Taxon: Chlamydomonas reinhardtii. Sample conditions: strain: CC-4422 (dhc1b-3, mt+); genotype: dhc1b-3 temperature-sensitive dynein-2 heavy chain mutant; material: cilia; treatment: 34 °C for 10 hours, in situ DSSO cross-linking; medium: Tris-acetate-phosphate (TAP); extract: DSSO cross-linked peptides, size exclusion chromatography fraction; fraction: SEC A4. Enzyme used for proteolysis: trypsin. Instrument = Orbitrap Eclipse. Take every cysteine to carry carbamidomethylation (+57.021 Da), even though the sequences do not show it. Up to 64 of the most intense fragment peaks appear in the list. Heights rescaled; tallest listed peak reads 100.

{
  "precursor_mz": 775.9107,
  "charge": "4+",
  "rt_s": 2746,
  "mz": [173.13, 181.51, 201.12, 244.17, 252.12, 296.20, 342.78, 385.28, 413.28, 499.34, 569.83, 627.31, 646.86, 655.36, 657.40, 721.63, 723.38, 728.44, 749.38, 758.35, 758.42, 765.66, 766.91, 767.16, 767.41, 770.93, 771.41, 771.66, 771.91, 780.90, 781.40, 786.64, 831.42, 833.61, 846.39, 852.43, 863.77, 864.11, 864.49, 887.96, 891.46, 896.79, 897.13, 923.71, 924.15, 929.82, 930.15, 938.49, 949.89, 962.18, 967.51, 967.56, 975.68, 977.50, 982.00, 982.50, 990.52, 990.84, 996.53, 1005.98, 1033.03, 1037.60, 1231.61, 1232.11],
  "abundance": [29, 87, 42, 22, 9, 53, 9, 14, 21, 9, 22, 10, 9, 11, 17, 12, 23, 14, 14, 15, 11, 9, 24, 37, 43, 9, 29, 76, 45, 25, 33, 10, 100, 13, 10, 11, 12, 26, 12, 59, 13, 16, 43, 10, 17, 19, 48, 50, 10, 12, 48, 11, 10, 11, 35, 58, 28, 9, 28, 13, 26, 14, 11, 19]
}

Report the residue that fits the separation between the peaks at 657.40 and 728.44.
Between the peaks lies a gap of 71.04, matching alanine (A), for which the residue mass is 71.04.

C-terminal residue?
It is lysine (K).

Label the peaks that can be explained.
173.13 -> a2 | 201.12 -> b2 | 244.17 -> y2 | 296.20 -> b3-H2O | 385.28 -> a4 | 413.28 -> b4 | 499.34 -> y4 | 569.83 -> b12++ | 657.40 -> y6 | 723.38 -> y13++ | 728.44 -> y7 | 770.93 -> b16++ | 771.41 -> precursor-H2O++++ | 771.66 -> precursor-NH3++++ | 771.91 -> precursor-NH3++++ iso1 | 780.90 -> y14++ | 781.40 -> y14++ iso1 | 831.42 -> y15++ | 863.77 -> y25+++ | 864.11 -> y25+++ iso1 | 887.96 -> y16++ | 896.79 -> y26+++ | 897.13 -> y26+++ iso1 | 929.82 -> y27+++ | 930.15 -> y27+++ iso1 | 938.49 -> y17++ | 967.51 -> y28+++ | 982.00 -> y18++ | 982.50 -> y18++ iso1 | 990.52 -> y9 | 996.53 -> y29+++ | 1037.60 -> b11

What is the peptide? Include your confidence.
LSLVVKGPDGATSTLTDLDQVMMATGRVPK
Confidence: 0.90

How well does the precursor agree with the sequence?
theoretical_mz=775.9150; error=-5.5 ppm.

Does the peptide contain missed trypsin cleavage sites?
Yes; the enzyme missed 2, after K6 and R27.

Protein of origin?
glutathione-disulfide reductase (CHLRE_09g396252v5, A0A2K3DEK4), residues 294 to 323.

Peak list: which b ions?
b2, b4, b11, b12 and b16.